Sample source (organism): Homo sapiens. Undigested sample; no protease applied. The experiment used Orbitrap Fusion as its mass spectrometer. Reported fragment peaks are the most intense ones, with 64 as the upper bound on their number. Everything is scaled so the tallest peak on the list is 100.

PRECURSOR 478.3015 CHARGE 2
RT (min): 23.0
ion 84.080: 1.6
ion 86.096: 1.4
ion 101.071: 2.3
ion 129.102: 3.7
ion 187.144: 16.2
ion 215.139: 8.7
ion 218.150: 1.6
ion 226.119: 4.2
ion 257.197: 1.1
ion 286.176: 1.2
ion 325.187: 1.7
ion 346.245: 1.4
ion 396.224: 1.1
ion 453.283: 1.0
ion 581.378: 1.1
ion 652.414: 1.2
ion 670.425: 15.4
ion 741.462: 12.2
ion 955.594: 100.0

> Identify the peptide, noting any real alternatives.
TLAPQVKKA
Estimated confidence: confident, 99%

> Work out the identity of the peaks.
955.594 (prec); 187.144 (a2); 670.425 (y6); 741.462 (y7); 215.139 (b2); 101.071 (imm(Q)); 325.187 (int PQV); 84.080 (imm(K-NH3)); 218.150 (y2); 346.245 (y3); 86.096 (imm(L/I)); 286.176 (b3); 581.378 (int PQVKK); 396.224 (int APQV); 453.283 (int PQVK)

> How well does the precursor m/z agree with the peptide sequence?
Theory gives m/z 478.3004; the error is then +2.3 ppm.